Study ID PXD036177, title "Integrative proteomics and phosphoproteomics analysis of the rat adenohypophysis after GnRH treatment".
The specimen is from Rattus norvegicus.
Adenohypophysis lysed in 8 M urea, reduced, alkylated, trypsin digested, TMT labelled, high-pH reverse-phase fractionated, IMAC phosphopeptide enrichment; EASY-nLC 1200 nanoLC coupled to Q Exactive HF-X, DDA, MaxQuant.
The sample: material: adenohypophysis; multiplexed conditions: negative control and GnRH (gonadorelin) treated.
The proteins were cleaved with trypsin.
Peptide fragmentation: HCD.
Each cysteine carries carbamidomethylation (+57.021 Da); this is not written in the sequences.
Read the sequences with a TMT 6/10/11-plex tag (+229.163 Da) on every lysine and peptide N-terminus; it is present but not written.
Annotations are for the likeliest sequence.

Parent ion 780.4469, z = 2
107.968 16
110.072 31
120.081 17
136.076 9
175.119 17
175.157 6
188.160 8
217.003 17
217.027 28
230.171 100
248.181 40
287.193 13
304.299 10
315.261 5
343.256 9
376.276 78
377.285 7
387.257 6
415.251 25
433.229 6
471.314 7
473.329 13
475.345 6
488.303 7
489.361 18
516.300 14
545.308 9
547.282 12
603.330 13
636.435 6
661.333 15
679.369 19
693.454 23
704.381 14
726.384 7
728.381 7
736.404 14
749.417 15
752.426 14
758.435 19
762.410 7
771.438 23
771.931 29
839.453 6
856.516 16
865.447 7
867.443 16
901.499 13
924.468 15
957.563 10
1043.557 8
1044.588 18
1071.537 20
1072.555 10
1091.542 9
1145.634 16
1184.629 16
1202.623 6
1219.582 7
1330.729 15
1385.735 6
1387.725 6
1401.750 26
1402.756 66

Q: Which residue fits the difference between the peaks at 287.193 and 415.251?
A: The difference is 128.058, which corresponds to glutamine (Q), residue mass 128.059.

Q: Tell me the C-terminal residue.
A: Lysine, symbol K.

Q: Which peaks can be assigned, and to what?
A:
y1: 376.28
y2: 489.36
y3: 636.44
y4: 693.45
y5: 856.52
y6: 957.56
y7: 1044.59
y8: 1145.63
b1: 287.19
b2: 415.25
b3: 516.30
b4: 603.33
b5: 704.38
b6: 867.44
b7: 924.47
b8: 1071.54
b9: 1184.63
a2: 387.26
a3: 488.30
a6: 839.45
parent-18^2: 771.44
parent-17^2: 771.93
immonium F: 120.08
immonium Y: 136.08
cleaved tag: 230.17

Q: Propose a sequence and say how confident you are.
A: GQTSTYGFLK
Assignment confidence: 99%
Lower-ranked matches: n/a

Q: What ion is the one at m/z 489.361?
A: The peak at m/z 489.361 belongs to y2, i.e. the last 2 residues (LK), charge 1+.

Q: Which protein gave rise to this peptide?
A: RNA-binding protein 15 (Rbm15, M0R3Z8), residues 410 to 419.